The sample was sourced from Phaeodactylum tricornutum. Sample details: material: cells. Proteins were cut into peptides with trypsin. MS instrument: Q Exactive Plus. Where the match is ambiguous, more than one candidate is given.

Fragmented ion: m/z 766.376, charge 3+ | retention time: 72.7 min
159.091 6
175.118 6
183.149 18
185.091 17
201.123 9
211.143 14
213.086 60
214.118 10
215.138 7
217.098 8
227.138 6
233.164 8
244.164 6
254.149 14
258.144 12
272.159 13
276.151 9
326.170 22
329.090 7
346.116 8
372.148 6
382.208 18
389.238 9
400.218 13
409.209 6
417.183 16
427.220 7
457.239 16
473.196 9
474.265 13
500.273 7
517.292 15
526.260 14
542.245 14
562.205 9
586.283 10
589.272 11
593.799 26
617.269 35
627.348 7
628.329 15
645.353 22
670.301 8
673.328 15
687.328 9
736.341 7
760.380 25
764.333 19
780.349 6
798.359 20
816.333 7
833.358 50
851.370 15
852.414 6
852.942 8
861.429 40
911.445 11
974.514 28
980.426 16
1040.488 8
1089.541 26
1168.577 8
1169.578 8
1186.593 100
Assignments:
- 276.151: y2+
- 389.238: y3+
- 517.292: y4+
- 645.353: y5+
- 760.380: y6+
- 861.429: y7+
- 974.514: y8+
- 1089.541: y9+
- 1186.593: y10+
- 593.799: y10++
- 272.159: b2+
- 400.218: b3+
- 457.239: b4+
- 617.269: b5+
- 764.333: b6+
- 851.370: b7+
- 258.144: y2-H2O+
- 500.273: y4-NH3+
- 627.348: y5-H2O+
- 628.329: y5-NH3+
- 1168.577: y10-H2O+
- 254.149: b2-H2O+
- 382.208: b3-H2O+
- 833.358: b7-H2O+
- 980.426: b8-H2O+
- 244.164: a2+
- 589.272: a5+
- 736.341: a6+
- 183.149: LP-CO internal
- 185.091: PD-CO internal
- 211.143: LP internal
- 213.086: PD internal
- 215.138: LT internal
- 326.170: LPD internal
- 346.116: QGC[+57.0215] internal
- 372.148: DQQ internal
- 427.220: PDLT internal
- 473.196: TDQQ internal
- 542.245: PDLTD internal
- 670.301: PDLTDQ internal
- 1169.578: y10-H2O+ isotope
Best hit: [+57.0215]-LTQGC[+57.0215]FSFLPDLTDQQIEK 75%
Observed mass: 2296.106 Da